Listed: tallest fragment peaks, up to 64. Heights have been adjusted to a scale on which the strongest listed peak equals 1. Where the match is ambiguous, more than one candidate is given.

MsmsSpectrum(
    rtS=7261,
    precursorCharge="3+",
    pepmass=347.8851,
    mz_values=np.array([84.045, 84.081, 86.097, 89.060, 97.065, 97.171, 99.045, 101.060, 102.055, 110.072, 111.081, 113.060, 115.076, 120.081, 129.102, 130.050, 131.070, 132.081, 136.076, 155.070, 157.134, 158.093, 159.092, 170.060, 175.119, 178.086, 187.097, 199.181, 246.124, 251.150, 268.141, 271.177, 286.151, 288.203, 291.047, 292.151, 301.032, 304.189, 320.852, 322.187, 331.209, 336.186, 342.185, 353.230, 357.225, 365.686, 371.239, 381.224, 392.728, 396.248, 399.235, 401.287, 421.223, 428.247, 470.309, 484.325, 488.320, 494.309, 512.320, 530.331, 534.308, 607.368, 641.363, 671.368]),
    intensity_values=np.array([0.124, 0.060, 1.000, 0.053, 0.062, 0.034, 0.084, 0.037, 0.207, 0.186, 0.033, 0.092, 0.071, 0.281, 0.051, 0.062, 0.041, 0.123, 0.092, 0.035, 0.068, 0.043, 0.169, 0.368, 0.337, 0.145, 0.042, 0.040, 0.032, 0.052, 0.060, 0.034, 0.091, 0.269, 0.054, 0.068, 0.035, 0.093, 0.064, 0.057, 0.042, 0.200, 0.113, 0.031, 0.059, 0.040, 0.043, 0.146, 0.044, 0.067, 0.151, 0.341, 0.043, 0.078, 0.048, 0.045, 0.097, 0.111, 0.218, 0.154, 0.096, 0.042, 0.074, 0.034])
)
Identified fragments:
immonium E-H2O	84.05
immonium L/I	86.10
a1	102.06
y1-NH3	158.09
y1	175.12
b2-H2O	268.14
y2-NH3	271.18
b2	286.15
y2	288.20
a3	371.24
b3-H2O	381.22
b3	399.24
y3	401.29
a4	484.33
b4-H2O	494.31
b4	512.32
y4	530.33
b5	641.36
Match: ERLLELIR
Match probability: 0.85
Runners-up: ERIIEIIR (prob. 0.15)
The sequence fits with Ile and with Leu.
Formula: C46H84N14O13
Calculated mass: 1040.6342 Da
Precursor mass error: -0.7 ppm
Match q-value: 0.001
Neutral mass: 1040.633 Da

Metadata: This one is from Drosophila melanogaster. Experimental condition: strain: S2R+; material: cells; genotype: control knockdown (lacZ dsRNA). The enzyme used for digestion was trypsin. Setup: Q Exactive Plus, HCD.